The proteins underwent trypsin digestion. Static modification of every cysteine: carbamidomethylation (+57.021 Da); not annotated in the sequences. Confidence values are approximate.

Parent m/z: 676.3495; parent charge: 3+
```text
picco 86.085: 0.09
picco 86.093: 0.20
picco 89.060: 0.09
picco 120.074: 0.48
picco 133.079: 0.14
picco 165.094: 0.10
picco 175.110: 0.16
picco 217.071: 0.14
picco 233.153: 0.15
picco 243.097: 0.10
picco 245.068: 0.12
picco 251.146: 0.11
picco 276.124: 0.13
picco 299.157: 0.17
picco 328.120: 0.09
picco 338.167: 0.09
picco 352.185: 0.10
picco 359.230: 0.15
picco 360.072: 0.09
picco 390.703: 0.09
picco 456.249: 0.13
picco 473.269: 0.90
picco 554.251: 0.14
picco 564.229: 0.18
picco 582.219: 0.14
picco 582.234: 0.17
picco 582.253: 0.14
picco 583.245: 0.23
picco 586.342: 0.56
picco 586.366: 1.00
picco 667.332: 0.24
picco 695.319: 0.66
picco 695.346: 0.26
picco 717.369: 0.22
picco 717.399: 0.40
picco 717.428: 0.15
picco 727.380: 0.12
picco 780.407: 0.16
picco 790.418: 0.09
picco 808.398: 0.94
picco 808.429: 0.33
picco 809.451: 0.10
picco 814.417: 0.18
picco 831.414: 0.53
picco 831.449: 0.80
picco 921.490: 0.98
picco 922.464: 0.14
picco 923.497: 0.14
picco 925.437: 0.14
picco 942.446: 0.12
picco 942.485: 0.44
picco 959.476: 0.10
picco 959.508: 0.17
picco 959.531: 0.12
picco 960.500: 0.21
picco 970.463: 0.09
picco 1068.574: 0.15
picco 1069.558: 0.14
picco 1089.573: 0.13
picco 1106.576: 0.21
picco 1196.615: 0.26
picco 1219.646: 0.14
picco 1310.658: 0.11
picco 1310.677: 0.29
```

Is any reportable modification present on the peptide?
No modification to report.

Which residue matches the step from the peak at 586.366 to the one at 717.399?
The two peaks differ by 131.033; this matches methionine (M), residue mass 131.040.

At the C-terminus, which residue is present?
R, that is, arginine.

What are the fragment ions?
586.366 = y5, 717.399 = y6 +M, 831.449 = y7 +N, 959.508 = y8 +Q, 1106.576 = y9 +F, 1219.646 = y10 +L, 582.253 = b5, 695.346 = b6 +L, 808.429 = b7 +I, 921.490 = b8 +L, 1068.574 = b9 +F, 1196.615 = b10 +Q, 1310.677 = b11 +N, 456.249 = y4-NH3, 814.417 = y7-NH3, 942.485 = y8-NH3, 790.418 = b7-H2O

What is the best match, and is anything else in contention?
DEVTHLILFQNMINALR
Match confidence: firm, 99%
Alternatives: n/a

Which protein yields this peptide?
Ribonucleoside-diphosphate reductase subunit beta (nrdB, P55983, Helicobacter pylori), residues 218 to 234.